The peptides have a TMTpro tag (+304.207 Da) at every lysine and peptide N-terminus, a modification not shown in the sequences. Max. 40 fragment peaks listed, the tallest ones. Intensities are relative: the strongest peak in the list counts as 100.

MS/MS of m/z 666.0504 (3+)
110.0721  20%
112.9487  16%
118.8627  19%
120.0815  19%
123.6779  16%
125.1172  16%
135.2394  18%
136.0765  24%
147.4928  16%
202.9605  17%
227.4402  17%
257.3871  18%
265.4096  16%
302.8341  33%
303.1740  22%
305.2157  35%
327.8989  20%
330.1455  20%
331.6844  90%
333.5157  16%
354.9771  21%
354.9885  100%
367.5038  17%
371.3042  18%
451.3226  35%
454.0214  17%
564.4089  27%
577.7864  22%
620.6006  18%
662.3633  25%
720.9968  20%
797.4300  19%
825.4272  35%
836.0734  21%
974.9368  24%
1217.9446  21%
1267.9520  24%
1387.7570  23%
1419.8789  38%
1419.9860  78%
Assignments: {"y_1": 451.3226, "y_2": 564.4089, "b_2^2+": 303.1740, "b_3": 662.3633, "b_3^2+": 331.6844, "b_4": 825.4272, "b_7-18^2+": 577.7864, "a_4": 797.4300, "immonium H": 110.0721, "immonium F": 120.0815, "immonium Y": 136.0765, "tag ion": 305.2157}
Suggested sequence: YHGYPYSFLIK (0.95)
Molecular formula: C86[13C]14H144N16[15N]4O22
Mass error: +8.9 ppm
Matched intensity: 35%
Cleavages seen: 5 of 10
Protein match: Dolichyl-diphosphooligosaccharide--protein glycosyltransferase subunit TUSC3 (Tusc3, Q8BTV1)
Location: 337-347
Protein's organism: Mus musculus
Residues the ladder does not order: Y1-H2, P5-L9

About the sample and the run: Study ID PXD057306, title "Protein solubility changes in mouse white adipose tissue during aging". The sample under study is from Mus musculus. Experimental condition: run type: fraction series; material: white adipose tissue; fraction: basic pH reverse phase fraction 12. Digest: trypsin. Which instrument and fragmentation? Q Exactive HF and HCD.